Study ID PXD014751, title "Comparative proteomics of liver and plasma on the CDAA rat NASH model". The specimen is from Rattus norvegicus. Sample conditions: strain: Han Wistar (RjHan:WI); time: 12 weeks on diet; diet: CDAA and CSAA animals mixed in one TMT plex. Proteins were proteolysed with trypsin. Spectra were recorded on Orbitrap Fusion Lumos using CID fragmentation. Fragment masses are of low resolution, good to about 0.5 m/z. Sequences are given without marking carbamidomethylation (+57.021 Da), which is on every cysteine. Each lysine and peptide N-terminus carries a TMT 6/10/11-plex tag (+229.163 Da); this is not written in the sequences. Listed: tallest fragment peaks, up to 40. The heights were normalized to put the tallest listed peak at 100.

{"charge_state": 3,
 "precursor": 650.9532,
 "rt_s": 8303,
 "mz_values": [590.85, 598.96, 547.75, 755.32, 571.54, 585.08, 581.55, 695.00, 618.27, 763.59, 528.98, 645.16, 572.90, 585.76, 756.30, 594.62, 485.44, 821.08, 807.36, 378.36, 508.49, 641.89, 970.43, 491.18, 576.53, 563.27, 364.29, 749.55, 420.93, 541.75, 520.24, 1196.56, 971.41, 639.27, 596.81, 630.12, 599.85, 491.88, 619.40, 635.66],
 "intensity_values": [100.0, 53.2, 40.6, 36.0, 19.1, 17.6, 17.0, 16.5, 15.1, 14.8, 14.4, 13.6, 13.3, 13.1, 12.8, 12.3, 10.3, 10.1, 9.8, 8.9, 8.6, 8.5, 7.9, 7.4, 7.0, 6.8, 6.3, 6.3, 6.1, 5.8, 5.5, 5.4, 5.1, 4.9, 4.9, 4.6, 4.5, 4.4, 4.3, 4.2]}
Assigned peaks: y4 = 563.27; y6 +PF = 807.36; y7 +Y = 970.43; y9 +PE = 1196.56; y9(2+) = 598.96; b3 +WSD = 618.27; b4 +H = 755.32; b4(2+) = 378.36; b6(2+) +PE = 491.18; b7(2+) +Y = 572.90; b9(2+) +PF = 695.00; b10(2+) +H = 763.59; b11(2+) +D = 821.08; b11(3+) = 547.75; b12(3+) +E = 590.85; b2-H2O or y7(2+) = 485.44; precursor-H2O(3+) = 645.16; b3 13C = 619.40; b4 13C = 756.30; y7 13C = 971.41
Plausible peptides:
  WSDHPEYPFHDEY (confidence 0.99)
Modified residues: only the fixed ones
Theoretical neutral mass: 1949.8423 Da
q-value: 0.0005